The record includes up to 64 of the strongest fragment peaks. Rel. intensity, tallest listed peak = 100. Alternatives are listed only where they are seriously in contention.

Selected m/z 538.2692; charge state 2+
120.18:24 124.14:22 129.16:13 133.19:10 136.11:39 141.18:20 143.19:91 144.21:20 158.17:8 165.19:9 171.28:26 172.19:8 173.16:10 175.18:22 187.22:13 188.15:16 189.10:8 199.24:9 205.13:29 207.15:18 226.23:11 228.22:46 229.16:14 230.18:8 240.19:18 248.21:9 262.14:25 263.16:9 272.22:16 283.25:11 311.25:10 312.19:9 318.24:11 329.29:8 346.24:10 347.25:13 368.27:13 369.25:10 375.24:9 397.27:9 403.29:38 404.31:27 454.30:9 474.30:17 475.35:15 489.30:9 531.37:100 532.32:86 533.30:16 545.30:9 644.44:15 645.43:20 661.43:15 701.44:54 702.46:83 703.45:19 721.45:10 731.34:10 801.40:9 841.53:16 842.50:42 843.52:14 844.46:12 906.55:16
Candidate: GIGM[Oxidation]GLGAGGNR
Chance of being right: 99%
Molecular formula: C42H74N16O15S
Precursor mass error: -0.2 ppm
Precursor neutral mass: 1074.524 Da
Residues the ladder does not order: G1-I2, G10-N11
Assignments: 175.18 [y1] | 346.24 [y3] | 403.29 [y4] | 474.30 [y5] | 531.37 [y6] | 644.44 [y7] | 701.44 [y8] | 171.28 [b2] | 228.22 [b3] | 375.24 [b4] | 545.30 [b6] | 158.17 [y1-NH3] | 272.22 [y2-NH3] | 143.19 [a2] | 347.25 [a4]

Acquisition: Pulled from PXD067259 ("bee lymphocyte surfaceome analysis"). The specimen is from Apis mellifera. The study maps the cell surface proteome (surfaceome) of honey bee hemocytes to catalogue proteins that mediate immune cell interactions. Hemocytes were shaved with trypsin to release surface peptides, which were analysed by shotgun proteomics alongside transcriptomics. Recorded for this sample: material: hemocytes; extract: cell-surface tryptic shaving peptides. The proteins were cleaved with trypsin. Instrument and fragmentation method: Orbitrap Exploris 240, HCD. Fragment tolerance: 0.5 m/z.